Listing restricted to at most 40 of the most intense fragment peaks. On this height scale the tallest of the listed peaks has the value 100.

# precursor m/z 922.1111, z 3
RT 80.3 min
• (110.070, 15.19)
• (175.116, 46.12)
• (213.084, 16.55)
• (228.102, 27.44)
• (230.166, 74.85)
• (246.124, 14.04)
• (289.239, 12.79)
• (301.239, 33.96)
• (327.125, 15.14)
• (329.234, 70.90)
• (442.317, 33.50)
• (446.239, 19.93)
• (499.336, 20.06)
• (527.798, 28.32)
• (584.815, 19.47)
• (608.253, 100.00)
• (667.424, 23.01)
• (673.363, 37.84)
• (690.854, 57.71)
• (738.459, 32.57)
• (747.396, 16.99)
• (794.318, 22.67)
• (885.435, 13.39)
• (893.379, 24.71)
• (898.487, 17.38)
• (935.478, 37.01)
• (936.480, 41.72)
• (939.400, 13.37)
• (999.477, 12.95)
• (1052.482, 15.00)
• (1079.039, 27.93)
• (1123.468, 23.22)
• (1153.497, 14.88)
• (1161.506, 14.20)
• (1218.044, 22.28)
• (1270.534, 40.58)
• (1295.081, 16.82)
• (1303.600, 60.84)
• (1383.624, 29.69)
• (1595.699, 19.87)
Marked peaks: 175.116 y1 +R, 608.253 y4 +C[+57.0215]C[+57.0215]I, 794.318 y6 +AN[+0.9840], 893.379 y7 +V, 1123.468 y9 +TE, 1270.534 y10 +F, 1383.624 y11 +I, 1595.699 y13 +PD, 1161.506 y20++, 1218.044 y21++ +L, 329.234 b1 +[+229.1629]-V, 442.317 b2 +L, 499.336 b3 +G, 667.424 b5 +PA, 738.459 b6 +A, 898.487 b7 +C[+57.0215], 527.798 b8++ +R, 584.815 b9++ +N, 690.854 b11++ +PD, 747.396 b12++ +I, 301.239 a1, 213.084 internal-PD, 327.125 internal-NPD, 230.166 intact tag
Peptide call: [+229.1629]-VLGPAAC[+57.0215]RNPDIFTEVAN[+0.9840]C[+57.0215]C[+57.0215]IR isolated at M+1 90%
Molecular formula: C114[13C]4H192N33[15N]O36S3
Theoretical neutral mass: 2762.3505 Da
Explained intensity: 68%
Bond coverage: 15 of 21
Protein: E3 ubiquitin-protein ligase HUWE1 (Huwe1, Q7TMY8)
Species: Mus musculus
Measured neutral mass: 2763.311 Da (M+1 peak)
Order taken from the database: P4-A5, P10-D11, T14-E15, A17-N18, C19-I21

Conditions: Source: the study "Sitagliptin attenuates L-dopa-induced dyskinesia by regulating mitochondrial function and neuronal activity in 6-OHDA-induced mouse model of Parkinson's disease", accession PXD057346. Sample source (organism): Mus musculus. The sample: run type: fraction series; material: striatum; mixed conditions: vehicle + L-dopa and sitagliptin + L-dopa; fraction: fraction 01. Enzyme used for proteolysis: trypsin. Setup: Orbitrap Exploris 240, HCD.